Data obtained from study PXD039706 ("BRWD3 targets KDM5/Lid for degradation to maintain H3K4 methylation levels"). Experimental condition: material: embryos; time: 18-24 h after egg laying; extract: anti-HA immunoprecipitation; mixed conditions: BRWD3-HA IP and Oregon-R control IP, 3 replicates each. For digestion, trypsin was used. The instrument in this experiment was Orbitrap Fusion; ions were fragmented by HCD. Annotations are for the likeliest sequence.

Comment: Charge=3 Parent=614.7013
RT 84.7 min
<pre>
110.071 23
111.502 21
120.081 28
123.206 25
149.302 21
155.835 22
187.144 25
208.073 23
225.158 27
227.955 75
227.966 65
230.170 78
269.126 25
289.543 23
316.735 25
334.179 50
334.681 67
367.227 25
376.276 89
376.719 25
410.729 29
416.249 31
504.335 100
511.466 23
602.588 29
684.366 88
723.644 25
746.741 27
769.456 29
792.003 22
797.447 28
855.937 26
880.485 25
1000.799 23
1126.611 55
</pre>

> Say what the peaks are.
m/z 376.276: y1 +K[TMT6plex]
m/z 504.335: y2 +Q
m/z 416.249: b1 +[TMT6plex]-W
m/z 684.366: b4 +PNG
m/z 797.447: b5 +I
m/z 1126.611: b8 +TLD
m/z 880.485: b6-H2O
m/z 769.456: a5
m/z 269.126: PNG internal
m/z 230.170: tag ion

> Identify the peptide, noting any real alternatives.
[TMT6plex]-WPNGITLDLVQK[TMT6plex], near certain

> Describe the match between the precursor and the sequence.
Compared with the calculated m/z (614.7012), the error amounts to +0.2 ppm.

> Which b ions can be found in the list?
b1, b4, b5 and b8.